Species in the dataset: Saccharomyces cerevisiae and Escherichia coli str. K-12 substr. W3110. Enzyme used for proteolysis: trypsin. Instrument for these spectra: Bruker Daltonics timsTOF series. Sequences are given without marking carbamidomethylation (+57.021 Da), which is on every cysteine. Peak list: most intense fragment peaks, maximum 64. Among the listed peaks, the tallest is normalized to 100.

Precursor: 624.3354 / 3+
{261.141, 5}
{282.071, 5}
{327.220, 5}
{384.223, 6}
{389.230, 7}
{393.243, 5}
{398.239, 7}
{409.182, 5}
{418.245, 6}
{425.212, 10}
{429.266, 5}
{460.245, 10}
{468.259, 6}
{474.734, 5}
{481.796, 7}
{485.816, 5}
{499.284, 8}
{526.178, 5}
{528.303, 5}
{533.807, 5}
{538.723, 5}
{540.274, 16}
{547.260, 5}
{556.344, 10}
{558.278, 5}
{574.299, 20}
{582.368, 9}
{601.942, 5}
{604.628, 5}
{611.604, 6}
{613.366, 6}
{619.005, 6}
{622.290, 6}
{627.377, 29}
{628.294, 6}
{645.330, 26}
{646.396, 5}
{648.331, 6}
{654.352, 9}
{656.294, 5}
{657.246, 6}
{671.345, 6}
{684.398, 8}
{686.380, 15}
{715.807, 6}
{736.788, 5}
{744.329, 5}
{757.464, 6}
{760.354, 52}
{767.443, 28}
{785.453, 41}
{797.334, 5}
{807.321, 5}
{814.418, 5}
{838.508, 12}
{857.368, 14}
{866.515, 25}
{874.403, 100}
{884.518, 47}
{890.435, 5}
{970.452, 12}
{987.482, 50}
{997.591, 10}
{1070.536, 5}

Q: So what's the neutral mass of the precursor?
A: In daltons, 1869.984, from (m/z − 1.00728) × 3.

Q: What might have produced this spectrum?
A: VKSGALAGTVLNDANNQAK (confidence 0.99)

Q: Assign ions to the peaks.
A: 460.25 -> y4, 574.30 -> y5, 645.33 -> y6, 760.35 -> y7, 874.40 -> y8, 987.48 -> y9, 556.34 -> b6, 627.38 -> b7, 684.40 -> b8, 785.45 -> b9, 884.52 -> b10, 997.59 -> b11, 628.29 -> y6-NH3, 857.37 -> y8-NH3, 970.45 -> y9-NH3, 767.44 -> b9-H2O, 384.22 -> b9-H2O++, 866.52 -> b10-H2O

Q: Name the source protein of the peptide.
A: D-galactose/methyl-galactoside binding periplasmic protein MglB (mglB, P0AEE5, Escherichia coli), residues 268 to 286.

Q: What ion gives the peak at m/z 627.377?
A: At m/z 627.377: b7, corresponding to the first 7 residues (VKSGALA), charge 1+.